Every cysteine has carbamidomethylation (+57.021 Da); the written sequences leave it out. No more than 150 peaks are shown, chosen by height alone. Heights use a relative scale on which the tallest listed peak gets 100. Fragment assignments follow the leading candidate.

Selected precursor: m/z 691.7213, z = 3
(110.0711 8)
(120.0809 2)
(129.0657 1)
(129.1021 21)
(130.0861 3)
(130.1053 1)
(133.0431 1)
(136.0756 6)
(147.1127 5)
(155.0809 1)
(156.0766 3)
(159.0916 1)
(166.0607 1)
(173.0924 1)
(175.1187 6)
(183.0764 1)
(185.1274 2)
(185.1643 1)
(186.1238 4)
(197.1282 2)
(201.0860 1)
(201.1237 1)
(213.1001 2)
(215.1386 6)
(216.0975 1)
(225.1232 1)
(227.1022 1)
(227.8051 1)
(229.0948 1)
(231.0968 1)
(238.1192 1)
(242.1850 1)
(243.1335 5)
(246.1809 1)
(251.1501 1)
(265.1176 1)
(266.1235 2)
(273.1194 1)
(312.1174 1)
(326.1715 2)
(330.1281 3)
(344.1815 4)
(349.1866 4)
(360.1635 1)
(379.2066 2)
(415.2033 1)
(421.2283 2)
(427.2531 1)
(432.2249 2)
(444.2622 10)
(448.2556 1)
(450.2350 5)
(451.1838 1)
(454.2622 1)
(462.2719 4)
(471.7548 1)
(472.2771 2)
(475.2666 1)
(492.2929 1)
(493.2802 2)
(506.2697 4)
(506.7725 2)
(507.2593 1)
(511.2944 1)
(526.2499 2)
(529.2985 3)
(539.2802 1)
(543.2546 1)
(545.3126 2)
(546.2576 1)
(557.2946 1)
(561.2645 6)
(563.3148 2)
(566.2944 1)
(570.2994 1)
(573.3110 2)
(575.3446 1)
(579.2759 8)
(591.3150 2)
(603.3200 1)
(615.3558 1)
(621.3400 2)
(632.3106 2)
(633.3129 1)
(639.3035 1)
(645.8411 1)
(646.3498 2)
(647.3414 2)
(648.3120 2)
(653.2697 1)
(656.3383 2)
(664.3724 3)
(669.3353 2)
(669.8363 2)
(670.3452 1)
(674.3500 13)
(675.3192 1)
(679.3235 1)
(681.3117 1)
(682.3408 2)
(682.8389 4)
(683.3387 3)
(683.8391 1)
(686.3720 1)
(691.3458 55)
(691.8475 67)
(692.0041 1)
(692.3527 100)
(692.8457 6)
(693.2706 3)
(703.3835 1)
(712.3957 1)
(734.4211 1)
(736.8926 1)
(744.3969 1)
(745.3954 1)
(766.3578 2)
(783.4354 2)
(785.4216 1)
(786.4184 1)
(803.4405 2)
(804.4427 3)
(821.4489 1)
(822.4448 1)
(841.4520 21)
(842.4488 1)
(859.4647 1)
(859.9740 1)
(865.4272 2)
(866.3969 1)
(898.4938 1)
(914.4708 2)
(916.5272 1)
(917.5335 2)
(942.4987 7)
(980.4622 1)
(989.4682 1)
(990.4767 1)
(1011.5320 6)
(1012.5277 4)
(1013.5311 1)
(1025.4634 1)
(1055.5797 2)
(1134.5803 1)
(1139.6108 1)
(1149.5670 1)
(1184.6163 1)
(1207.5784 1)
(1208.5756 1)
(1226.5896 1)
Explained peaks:
  147.1127 y1
  246.1809 y2
  575.3446 y5
  712.3957 y6
  783.4354 y7
  914.4708 y8
  1011.5320 y9
  506.2697 y9^2
  1139.6108 y10
  859.4647 y15^2
  243.1335 b2
  493.2802 b4
  621.3400 b5
  734.4211 b6
  821.4489 b7
  129.1021 y1-H2O
  130.0861 y1-NH3
  225.1232 b2-H2O
  475.2666 b4-H2O
  603.3200 b5-H2O
  803.4405 b7-H2O
  916.5272 b8-H2O
  215.1386 a2
  110.0711 H immonium
  130.1053 y1-H2O+i
  506.7725 y9^2+i
  822.4448 b7+i
  859.9740 y15^2+i
  1012.5277 y9+i
  1013.5311 y9+2i
ID: EIIHQLSIKPMAHSELVK
Estimated probability: 0.99
Could also be: none
Theoretical neutral mass: 2072.1452 Da; Precursor mass error: -1.5 ppm; Intensity explained: 16%; Cleavages seen: 14 of 17; Organism: Mus musculus; Precursor neutral mass: 2072.142 Da; Order not fixed by the main ion series: E1-I2, S14-L16

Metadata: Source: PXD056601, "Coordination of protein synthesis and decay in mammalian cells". Sample species: Mus musculus. Protease for the digest: trypsin. Setup: Orbitrap Exploris 480, HCD.